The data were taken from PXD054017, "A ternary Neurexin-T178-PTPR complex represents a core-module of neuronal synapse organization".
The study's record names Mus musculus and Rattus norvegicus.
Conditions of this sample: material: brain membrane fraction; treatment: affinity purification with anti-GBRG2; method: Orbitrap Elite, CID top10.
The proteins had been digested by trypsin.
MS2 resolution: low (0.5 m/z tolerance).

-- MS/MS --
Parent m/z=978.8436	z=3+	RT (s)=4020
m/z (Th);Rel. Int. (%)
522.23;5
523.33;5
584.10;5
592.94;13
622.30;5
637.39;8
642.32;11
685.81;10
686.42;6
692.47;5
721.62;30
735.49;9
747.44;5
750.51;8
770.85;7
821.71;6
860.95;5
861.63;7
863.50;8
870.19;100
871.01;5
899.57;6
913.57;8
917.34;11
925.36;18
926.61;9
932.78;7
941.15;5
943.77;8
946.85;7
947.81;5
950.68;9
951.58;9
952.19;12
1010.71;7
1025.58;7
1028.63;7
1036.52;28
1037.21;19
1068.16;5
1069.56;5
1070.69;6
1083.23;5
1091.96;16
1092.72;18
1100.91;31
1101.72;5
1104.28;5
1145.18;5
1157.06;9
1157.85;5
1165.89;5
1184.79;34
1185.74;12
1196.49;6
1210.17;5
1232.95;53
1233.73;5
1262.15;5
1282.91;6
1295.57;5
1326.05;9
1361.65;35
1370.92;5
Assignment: NVASVC[+47.9847]LQIGYPTVASVPHSIINGYKR
Reliability: probable
PTMs: trioxidation on C6; Molecular formula: C129H208N36O40S; Calculated monoisotopic mass: 2933.5069 Da; Precursor mass error: +0.7 ppm; Neutral mass: 2933.509 Da; Order not shown by the fragments: N1-V2, S4-V5, Q8-G10, T13-V14, S16-V17, P18-H19, S20-I21, G24-R27
Peak annotations: 870.19 (y16^2+), 1232.95 (y22^2+), 1361.65 (y25^2+), 1184.79 (y10), 1100.91 (y20^2+), 721.62 (y13^2+), 1036.52 (b20^2+ or y19^2+), 1091.96 (y20-H2O^2+), 592.94 (y10^2+), 1185.74 (y10 M+1), 1157.06 (y21^2+), 951.58 (y17^2+), 950.68 (y8), 1326.05 (y24^2+), 735.49 (b7), 637.39 (y5), 750.51 (y6), 821.71 (y15^2+), 1070.69 (y9-NH3), 523.33 (y4), 1370.92 (y12), 622.30 (b6), 747.44 (b14^2+)